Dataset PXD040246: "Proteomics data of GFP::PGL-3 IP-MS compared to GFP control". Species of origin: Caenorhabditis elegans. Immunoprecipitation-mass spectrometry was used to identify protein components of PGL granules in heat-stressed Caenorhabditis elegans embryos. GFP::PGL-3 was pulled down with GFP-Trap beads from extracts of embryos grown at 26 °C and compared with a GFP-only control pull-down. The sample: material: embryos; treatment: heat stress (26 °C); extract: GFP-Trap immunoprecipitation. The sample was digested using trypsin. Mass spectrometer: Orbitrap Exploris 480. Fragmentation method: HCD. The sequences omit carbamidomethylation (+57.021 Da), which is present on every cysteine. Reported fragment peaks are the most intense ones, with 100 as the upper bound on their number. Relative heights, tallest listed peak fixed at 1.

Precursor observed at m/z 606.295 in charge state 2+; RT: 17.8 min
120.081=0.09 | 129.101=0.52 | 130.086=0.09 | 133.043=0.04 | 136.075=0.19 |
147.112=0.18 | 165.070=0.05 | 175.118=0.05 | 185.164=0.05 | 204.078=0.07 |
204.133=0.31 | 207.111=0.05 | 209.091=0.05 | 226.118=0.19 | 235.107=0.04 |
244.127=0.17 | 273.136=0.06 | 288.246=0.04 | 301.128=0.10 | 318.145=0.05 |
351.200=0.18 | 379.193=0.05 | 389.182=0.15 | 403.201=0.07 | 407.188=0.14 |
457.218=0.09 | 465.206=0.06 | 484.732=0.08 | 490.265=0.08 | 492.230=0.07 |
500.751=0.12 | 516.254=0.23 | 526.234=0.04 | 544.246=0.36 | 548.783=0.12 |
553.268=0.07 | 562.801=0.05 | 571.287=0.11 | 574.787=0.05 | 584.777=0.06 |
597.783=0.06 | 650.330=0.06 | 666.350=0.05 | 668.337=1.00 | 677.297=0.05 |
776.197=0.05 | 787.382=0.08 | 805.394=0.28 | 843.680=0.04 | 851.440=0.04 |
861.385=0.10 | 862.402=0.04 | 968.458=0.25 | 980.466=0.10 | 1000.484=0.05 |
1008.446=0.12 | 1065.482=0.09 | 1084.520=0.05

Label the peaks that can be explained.
147.11 (y1) | 204.13 (y2) | 351.20 (y3) | 571.29 (y5) | 668.34 (y6) | 805.39 (y7) | 403.20 (y7++) | 968.46 (y8) | 484.73 (y8++) | 548.78 (y9++) | 244.13 (b2) | 407.19 (b3) | 544.25 (b4) | 861.39 (b7) | 1008.45 (b8) | 1065.48 (b9) | 129.10 (y1-H2O) | 130.09 (y1-NH3) | 226.12 (b2-H2O) | 389.18 (b3-H2O) | 526.23 (b4-H2O) | 379.19 (a3) | 516.25 (a4) | 597.78 (p-NH3++) | 273.14 (internal-YH-CO) | 301.13 (internal-YH) | 318.15 (internal-PGY) | 120.08 (F immonium) | 136.08 (Y immonium)

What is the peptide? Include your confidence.
DKYHPGYFGK - 99%

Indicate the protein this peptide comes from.
Large ribosomal subunit protein uL15 (rpl-27a, Q9BKU5), residues 46 to 55.

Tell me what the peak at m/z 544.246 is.
The ion at m/z 544.246 is b4, corresponding to the first 4 residues (DKYH), charge 1+.

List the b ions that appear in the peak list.
b2, b3, b4, b7, b8 and b9.

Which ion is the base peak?
For m/z 668.337, the assignment is y6: the last 6 residues (PGYFGK), charge 1+.